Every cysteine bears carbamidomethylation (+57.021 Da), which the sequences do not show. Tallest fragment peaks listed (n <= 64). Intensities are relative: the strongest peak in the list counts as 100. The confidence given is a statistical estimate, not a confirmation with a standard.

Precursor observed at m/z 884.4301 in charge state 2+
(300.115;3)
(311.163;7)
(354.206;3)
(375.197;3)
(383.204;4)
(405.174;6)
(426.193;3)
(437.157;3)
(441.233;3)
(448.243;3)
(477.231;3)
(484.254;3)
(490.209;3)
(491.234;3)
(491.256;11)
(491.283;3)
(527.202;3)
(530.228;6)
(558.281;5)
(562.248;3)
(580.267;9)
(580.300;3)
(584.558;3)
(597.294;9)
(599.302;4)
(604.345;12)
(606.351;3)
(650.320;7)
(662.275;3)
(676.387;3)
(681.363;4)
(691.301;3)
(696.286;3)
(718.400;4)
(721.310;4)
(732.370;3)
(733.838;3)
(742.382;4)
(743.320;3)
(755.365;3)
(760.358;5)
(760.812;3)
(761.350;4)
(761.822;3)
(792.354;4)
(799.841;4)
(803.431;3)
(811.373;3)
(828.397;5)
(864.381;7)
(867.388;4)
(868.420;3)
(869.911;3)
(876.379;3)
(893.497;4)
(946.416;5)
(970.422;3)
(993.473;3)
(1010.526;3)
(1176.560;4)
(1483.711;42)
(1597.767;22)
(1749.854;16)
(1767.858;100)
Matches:
1) LGNPSQYDAFAINMVK - high, 99%
Modified residues: none
Formula: C79H122N20O24S
Mass error: -11.6 ppm
Share of listed intensity explained: 57%
Cleavages seen: 9 of 15
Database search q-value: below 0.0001
Neutral mass: 1766.846 Da
Residues the ladder does not order: L1-G2, P4-S5, F10-A11, N13-K16
What each peak is: 405.17: int(DAFA), 491.26: y4, 580.27: b6-NH3, 597.29: b6, 604.35: y5, 650.32: y11 2+, 662.28: int(PSQYDA), 733.84: y13-NH3 2+, 743.32: b7-NH3, 760.36: b7, 893.50: y8, 946.42: b9, 1483.71: y13, 1597.77: y14, 1767.86: precursor

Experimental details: The peptides result from digestion with trypsin.